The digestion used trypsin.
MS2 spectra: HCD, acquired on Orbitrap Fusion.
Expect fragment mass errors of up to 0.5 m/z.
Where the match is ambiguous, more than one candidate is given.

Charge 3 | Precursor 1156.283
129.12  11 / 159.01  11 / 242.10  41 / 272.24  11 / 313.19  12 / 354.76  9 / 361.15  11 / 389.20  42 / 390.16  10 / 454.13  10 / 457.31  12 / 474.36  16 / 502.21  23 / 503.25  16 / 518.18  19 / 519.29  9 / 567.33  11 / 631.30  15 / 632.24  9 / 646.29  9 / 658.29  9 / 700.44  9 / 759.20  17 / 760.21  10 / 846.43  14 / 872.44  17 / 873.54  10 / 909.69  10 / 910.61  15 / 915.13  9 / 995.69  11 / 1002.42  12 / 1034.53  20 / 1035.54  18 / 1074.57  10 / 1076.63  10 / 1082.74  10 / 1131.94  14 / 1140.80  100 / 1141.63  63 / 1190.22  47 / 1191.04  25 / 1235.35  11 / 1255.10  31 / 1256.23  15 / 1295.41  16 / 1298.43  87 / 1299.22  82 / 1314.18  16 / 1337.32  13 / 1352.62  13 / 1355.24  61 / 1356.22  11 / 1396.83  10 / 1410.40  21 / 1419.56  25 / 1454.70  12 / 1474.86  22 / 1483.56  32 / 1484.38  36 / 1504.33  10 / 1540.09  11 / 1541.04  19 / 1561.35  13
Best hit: GAIFIEQISEVPDGAILIFSAHGVSQAVRNEAK
Probability correct: 0.90
Other candidates: none found
Chemical formula: C155H248N42O48
Monoisotopic mass: 3465.8256 Da
Cleavages seen: 11 of 32
Fragment ions: y_9 1002.42, y_20++ 1034.53, y_22++ 1140.80, y_23++ 1190.22, y_24++ 1255.10, y_25++ 1298.43, y_28++ 1483.56, y_29++ 1540.09, b_2 129.12, b_3 242.10, b_4 389.20, b_5 502.21, b_6 631.30, b_8 872.44, b_13++ 700.44, a_4 361.15, b_4 isotope 390.16, b_8 isotope 873.54